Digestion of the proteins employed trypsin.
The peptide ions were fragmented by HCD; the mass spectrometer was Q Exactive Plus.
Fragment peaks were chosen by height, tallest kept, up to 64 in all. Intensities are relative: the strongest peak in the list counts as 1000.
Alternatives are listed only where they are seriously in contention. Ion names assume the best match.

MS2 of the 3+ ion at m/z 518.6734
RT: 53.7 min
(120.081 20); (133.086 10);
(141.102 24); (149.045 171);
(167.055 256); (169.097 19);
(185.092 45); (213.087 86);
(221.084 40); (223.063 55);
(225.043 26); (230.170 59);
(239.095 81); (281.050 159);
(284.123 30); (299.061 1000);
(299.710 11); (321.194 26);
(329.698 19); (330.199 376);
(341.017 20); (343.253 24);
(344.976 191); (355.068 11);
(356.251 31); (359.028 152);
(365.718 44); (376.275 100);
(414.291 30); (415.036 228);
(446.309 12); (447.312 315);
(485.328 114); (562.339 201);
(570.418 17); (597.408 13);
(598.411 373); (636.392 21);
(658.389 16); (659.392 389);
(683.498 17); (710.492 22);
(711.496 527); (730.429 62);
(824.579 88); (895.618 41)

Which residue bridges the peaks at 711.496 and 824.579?
Observed 113.083, residue mass 113.084, matched to leucine or isoleucine (L/I).

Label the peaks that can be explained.
376.275: y1, 447.312: y2, 562.339: y3, 659.392: y4, 330.199: y4 2+, 730.429: y5, 365.718: y5 2+, 343.253: b1, 414.291: b2, 485.328: b3, 598.411: b4, 711.496: b5, 824.579: b6, 895.618: b7, 321.194: y4-H2O 2+, 570.418: a4, 683.498: a5, 141.102: AP-CO internal, 169.097: AP internal, 185.092: PD-CO internal, 213.087: PD internal, 284.123: APD internal, 230.170: whole tag

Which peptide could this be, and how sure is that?
(tmt)-LAALLIAPDAK(tmt)
Reliability: confident

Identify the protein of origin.
Histidine phosphatase family protein (DQK91_11975, A0A6P1ZIA5), residues 173 to 183.

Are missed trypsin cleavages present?
No site was missed.